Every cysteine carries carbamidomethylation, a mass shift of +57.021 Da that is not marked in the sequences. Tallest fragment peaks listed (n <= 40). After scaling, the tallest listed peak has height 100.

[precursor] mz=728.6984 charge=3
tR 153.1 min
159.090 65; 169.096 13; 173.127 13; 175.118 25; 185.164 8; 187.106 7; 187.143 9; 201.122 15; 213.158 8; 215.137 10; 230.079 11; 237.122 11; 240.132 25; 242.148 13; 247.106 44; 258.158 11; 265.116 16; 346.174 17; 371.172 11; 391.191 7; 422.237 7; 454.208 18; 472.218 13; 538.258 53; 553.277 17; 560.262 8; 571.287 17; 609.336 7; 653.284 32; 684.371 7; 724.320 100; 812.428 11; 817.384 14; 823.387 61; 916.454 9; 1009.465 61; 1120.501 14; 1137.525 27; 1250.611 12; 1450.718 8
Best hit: YTVPAAMTVIQWVADFSER (99%)
Monoisotopic mass: 2183.0721 Da
Error: +0.6 ppm
Intensity explained: 86%
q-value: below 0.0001
From protein: Cytoplasmic dynein 1 heavy chain 1 (DYNC1H1, A0A671V6I0)
Precursor neutral mass: 2183.073 Da
Matched peaks: imm W at 159.090, int. PA at 169.096, int. TV-28 at 173.127, y1 at 175.118, int. VI-28 at 185.164, int. TV at 201.122, int. VI at 213.158, a2 at 237.122, int. PAA at 240.132, int. IQ at 242.148, b2-18 at 247.106, b2 at 265.116, b3-18 at 346.174, int. PAAM at 371.172, y3 at 391.191, int. WVAD at 472.218, y4 at 538.258, y9-18^2 at 560.262, int. PAAMTV at 571.287, y5 at 653.284, y6 at 724.320, b8-18 at 817.384, y7 at 823.387, b9-18 at 916.454, y8 at 1009.465, y9-17 at 1120.501, y9 at 1137.525, y10 at 1250.611, y12 at 1450.718

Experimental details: The material is from Sparus aurata. Digest: trypsin. Note that the instrument was Q Exactive.